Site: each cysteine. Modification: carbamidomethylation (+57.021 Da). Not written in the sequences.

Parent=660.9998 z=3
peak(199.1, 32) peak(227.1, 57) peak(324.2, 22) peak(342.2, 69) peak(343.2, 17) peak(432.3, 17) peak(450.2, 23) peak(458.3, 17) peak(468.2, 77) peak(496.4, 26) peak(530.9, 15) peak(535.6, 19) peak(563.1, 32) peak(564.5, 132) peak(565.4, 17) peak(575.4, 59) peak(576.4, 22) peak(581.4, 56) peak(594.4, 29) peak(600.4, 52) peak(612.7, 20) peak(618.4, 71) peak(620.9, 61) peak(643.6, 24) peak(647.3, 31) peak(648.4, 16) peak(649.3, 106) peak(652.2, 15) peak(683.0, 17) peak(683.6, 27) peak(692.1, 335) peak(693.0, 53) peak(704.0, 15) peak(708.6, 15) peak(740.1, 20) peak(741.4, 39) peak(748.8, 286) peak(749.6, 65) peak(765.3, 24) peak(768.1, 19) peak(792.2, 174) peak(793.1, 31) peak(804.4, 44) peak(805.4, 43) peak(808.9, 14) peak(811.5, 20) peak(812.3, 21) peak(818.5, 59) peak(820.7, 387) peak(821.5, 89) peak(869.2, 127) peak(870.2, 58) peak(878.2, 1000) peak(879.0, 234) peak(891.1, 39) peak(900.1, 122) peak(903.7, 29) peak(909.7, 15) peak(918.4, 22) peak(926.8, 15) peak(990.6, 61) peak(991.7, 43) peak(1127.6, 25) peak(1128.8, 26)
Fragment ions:
199.1  a2
227.1  b2
324.2  b3-H2O
342.2  b3
468.2  b5-H2O
564.5  y10^2+
575.4  y5
576.4  y5 isotope
581.4  b6-H2O
620.9  y11^2+
692.1  y13^2+
741.4  b8
748.8  y14^2+
792.2  y15^2+
804.4  y7
820.7  y16^2+
869.2  y17-H2O^2+
878.2  y17^2+
990.6  y9
991.7  y9 isotope
1127.6  y10
Matches:
1. (+26)-EADGSIAALHSVNDLDVTK: probable, 85%
Modifications: an acetaldehyde adduct on the N-terminus
Precursor error: -1.2 ppm
Matched intensity: 65%
Cleavages seen: 10 of 18
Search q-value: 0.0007
Precursor neutral mass: 1979.978 Da
Stretches of unproven order: E1-A2, S11-V12, N13-D14, L15-K19

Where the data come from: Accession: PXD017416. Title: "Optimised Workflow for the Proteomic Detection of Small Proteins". Derived from Bacillus subtilis subsp. subtilis str. 168. Sample details: strain: 168 trp+; material: cells (intracellular proteins); extract: Lys-C digest; method: LTQ Orbitrap Elite, CID. Peptide fragmentation: CID. Low-resolution MS/MS; allow 0.5 m/z on fragment masses.